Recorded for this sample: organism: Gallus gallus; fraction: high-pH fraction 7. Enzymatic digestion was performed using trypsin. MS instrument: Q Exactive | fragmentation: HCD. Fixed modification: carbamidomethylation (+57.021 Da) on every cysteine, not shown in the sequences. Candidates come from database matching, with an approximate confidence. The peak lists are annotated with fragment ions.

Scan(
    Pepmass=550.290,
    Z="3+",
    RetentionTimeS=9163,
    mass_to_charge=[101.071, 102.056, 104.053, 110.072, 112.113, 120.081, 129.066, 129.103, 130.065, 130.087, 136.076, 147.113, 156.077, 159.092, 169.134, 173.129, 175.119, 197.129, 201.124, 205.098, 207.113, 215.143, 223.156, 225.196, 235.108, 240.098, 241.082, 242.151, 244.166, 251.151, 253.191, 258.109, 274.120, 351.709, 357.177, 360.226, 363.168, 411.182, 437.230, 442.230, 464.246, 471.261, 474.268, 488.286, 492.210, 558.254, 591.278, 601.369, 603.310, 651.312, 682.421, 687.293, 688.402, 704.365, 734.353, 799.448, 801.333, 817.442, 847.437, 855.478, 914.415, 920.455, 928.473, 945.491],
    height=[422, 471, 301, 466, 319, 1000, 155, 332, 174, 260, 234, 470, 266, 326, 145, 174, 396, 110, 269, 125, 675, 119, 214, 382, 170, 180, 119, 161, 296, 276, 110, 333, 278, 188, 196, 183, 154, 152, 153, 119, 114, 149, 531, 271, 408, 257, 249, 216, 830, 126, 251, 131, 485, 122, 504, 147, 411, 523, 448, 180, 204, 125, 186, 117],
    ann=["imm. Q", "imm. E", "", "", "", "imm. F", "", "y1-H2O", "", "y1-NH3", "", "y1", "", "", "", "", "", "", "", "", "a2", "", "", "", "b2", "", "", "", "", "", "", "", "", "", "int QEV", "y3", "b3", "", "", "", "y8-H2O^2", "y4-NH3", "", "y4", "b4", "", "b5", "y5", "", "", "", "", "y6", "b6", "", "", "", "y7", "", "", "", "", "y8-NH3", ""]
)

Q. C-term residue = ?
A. The residue is lysine (K).

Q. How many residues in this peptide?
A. Peptide length = 14 residues.

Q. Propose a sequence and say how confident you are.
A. SFQEVLQESIQNVK (prob. 99%)